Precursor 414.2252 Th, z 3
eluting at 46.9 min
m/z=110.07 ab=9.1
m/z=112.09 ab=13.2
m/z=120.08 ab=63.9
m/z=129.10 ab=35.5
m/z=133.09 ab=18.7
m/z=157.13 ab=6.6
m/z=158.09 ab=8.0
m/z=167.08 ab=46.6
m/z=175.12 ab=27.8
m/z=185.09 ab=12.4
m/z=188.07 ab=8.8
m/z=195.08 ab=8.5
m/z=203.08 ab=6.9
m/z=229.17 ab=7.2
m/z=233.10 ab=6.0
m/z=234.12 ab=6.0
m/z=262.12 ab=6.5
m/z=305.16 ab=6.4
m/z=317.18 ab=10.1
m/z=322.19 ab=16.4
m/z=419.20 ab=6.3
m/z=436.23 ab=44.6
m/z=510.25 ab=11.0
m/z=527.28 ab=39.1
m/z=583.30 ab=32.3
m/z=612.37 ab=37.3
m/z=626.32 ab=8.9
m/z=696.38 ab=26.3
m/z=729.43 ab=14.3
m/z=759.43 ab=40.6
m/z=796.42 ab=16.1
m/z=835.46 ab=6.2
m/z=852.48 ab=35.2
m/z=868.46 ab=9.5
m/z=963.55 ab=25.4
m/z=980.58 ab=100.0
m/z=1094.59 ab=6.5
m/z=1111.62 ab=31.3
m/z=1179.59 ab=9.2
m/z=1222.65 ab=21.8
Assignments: y1 +R (175.12) | y2 +F (322.19) | y3 +N (436.23) | y4 +F (583.30) | y5 +I (696.38) | y6 +R (852.48) | y7 +K (980.58) | y8 +M (1111.62) | y1-NH3 (158.09) | y2-NH3 (305.16) | y3-NH3 (419.20) | y6-NH3 (835.46) | y7-NH3 (963.55) | y8-NH3 (1094.59) | b4-H2O (527.28) | a2 (233.10) | int(FN-CO) (234.12) | int(FN) (262.12) | imm R-NH3 (112.09) | imm F (120.08)
Proposed sequence: EMKRIFNFR
Reliability: firm, 99%
Modifications: none
Elemental formula: C56H89N17O13S
Error: -0.7 ppm
Intensity explained: 60%
Backbone bonds with an ion: 8 of 8
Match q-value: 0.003
From protein: Polyunsaturated fatty acid lipoxygenase ALOX15B (ALOX15B, O15296)
Protein's organism: Homo sapiens
Precursor neutral mass: 1239.654 Da

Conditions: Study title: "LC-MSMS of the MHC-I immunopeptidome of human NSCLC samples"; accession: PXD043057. Material from Homo sapiens was analysed. The sample: material: lung tumor tissue; clinical group: non-small cell lung carcinoma; extract: MHC class I immunoprecipitation (W6/32), eluted peptides. The experiment did not involve protease digestion of the sample. The instrument in this experiment was orbitrap.